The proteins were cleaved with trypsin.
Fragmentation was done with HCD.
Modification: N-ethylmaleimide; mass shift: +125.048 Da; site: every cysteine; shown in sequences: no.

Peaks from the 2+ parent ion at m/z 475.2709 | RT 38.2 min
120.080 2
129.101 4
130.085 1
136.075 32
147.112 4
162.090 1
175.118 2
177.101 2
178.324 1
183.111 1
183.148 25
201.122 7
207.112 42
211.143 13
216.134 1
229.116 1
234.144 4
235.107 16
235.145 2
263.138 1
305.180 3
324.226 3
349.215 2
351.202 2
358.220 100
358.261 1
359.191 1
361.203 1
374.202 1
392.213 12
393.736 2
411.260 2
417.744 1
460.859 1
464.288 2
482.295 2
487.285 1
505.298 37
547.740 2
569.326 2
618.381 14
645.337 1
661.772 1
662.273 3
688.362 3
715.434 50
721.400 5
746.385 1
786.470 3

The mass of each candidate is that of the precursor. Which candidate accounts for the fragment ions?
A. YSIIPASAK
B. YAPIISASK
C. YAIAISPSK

Best fit: B

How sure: secure, 99%
Fragment assignments: y1-H2O 129.101; y1-NH3 130.085; imm(Y) 136.075; y1 147.112; IS-H2O internal 183.111; PI-CO internal 183.148; IS internal 201.122; a2 207.112; PI internal 211.143; y2-H2O 216.134; y2 234.144; b2 235.107; y3 305.180; PII internal 324.226; y7-H2O²⁺ 349.215; y7²⁺ 358.220; ISAS internal 359.191; y4-H2O 374.202; y4 392.213; y8²⁺ 393.736; PIIS internal 411.260; PIISA internal 482.295; y5-H2O 487.285; y5 505.298; PIISAS internal 569.326; y6 618.381; y7 715.434; y8 786.470